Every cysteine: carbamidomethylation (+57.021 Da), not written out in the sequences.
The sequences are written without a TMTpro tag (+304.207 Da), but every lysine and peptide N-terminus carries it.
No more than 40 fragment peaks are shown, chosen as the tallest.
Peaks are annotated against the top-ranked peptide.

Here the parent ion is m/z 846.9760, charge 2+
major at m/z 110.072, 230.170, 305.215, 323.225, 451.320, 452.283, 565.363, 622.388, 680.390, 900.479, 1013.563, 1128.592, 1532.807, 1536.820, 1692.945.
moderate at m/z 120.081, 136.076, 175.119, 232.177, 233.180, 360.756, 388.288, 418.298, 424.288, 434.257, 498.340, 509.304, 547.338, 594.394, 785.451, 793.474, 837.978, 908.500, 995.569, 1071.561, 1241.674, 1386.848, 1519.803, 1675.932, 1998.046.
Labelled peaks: 120.081 (immonium F) | 136.076 (immonium Y) | 305.215 (cleaved tag) | 424.288 (a1) | 451.320 (y1) | 452.283 (b1) | 509.304 (b2) | 565.363 (y2) | 594.394 (a3) | 622.388 (b3) | 680.390 (y3) | 785.451 (b4) | 793.474 (y4) | 837.978 (prec-18^2) | 900.479 (b5) | 908.500 (y5) | 1013.563 (b6) | 1071.561 (y6) | 1128.592 (b7) | 1241.674 (y8) | 1692.945 (prec)
Rank 1: FGIYDIDNK (confidence 0.99)
Modified residues: only the fixed ones | Calculated mass: 1691.9380 Da | Precursor error: -0.3 ppm | Intensity explained: 61% | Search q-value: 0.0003 | Protein: Copine-3 (LOC103058767, A0A9F2Q4K8) | Measured neutral mass: 1691.937 Da | Order not fixed by the main ion series: none

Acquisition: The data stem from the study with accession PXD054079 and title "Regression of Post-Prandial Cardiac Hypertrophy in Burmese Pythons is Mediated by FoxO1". This one is from Python bivittatus. The study asks how post-prandial cardiac hypertrophy in Burmese pythons regresses during fasting after a meal. Python ventricular tissue from several feeding timepoints (2 pythons per timepoint, 2 preparations per ventricle) was profiled by TMT-based proteomics alongside transcriptomics, and FoxO1 function was tested in cultured cardiomyocytes treated with post-fed python plasma. Digested with trypsin. What were the spectra measured on? Q Exactive HF-X. Processing: isotope clusters collapsed and converted to charge 1; other peaks left as measured.